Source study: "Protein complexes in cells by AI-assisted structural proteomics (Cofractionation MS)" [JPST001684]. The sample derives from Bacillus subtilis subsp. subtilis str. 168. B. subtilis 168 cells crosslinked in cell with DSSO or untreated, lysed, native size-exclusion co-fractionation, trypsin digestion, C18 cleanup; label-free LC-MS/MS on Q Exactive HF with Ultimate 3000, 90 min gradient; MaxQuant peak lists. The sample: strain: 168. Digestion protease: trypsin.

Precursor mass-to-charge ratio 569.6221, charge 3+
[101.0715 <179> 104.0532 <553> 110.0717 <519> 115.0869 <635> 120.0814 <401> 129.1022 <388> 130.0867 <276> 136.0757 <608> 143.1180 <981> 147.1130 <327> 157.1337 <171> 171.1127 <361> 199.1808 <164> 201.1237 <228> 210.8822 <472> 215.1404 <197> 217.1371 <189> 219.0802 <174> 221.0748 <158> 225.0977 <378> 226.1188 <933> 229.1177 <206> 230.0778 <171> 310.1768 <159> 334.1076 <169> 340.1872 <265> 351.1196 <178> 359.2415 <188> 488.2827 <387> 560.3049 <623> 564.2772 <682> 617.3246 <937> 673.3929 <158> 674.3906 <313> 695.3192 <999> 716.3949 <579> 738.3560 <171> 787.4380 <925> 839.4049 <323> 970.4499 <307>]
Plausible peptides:
1. SHPELMPQAVEEALR	99%
Modified residues: none | Calculated mass: 1705.8458 Da | Error: -0.8 ppm | Explained intensity: 41% | Backbone bonds with an ion: 8 of 14 | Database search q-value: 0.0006 | Protein match: Putative cytochrome P450 YjiB (yjiB, O34374) | Species: Bacillus subtilis
Peaks accounted for: 695.3192: b6, 617.3246: y5, 787.4380: y7, 564.2772: b5, 716.3949: y6, 104.0532: immonium M, 110.0717: immonium H, 488.2827: y4, 225.0977: b2, 340.1872: internal PEL, 359.2415: y3, 101.0715: immonium Q